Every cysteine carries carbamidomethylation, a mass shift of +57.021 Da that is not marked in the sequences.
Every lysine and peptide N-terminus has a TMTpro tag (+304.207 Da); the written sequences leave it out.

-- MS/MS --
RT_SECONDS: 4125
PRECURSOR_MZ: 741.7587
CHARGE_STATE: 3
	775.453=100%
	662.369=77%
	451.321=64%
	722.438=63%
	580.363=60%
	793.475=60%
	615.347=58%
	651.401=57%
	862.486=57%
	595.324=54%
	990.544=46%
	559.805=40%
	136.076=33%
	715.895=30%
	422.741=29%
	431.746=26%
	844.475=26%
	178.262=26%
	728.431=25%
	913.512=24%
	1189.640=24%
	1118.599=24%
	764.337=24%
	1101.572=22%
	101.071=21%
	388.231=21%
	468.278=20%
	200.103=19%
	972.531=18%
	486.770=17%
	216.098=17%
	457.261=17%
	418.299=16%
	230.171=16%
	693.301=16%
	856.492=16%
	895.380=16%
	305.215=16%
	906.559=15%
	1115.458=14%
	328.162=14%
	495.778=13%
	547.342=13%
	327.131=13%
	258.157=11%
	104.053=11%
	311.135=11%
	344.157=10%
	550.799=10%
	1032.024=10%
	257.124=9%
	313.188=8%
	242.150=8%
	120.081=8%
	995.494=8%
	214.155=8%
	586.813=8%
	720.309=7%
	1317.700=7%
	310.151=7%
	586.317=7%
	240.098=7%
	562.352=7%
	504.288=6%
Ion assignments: 451.321 (y1 +K), 580.363 (y2 +E), 651.401 (y3 +A), 722.438 (y4 +A), 793.475 (y5 +A), 906.559 (y6 +L), 418.299 (b1 +I), 547.342 (b2 +E), 662.369 (b3 +D), 775.453 (b4 +L), 862.486 (b5 +S), 990.544 (b6 +Q), 1118.599 (b7 +Q), 1189.640 (b8 +A), 1317.700 (b9 +Q), 562.352 (y2-H2O), 715.895 (y11-H2O 2+), 844.475 (b5-H2O), 972.531 (b6-H2O), 1101.572 (b7-NH3), 200.103 (internal-QA), 214.155 (internal-QL-CO), 216.098 (internal-SQ), 242.150 (internal-QL), 257.124 (internal-QQ), 313.188 (internal-AQL), 328.162 (internal-QQA), 344.157 (internal-SQQ), 101.071 (Imm-Q), 305.215 (whole tag)
Shortlist:
#1 IEDLSQQAQLAAAEK (prob. 0.99)
Matched intensity: 59%
Species: Mus musculus
Neutral mass: 2222.254 Da
Stretches of unproven order: none

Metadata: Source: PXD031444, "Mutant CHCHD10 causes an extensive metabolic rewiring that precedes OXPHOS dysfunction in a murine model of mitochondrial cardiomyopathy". Biological source: Mus musculus. Conditions of this sample: material: heart. The peptides result from digestion with trypsin. Acquisition: HCD on Orbitrap Fusion Lumos.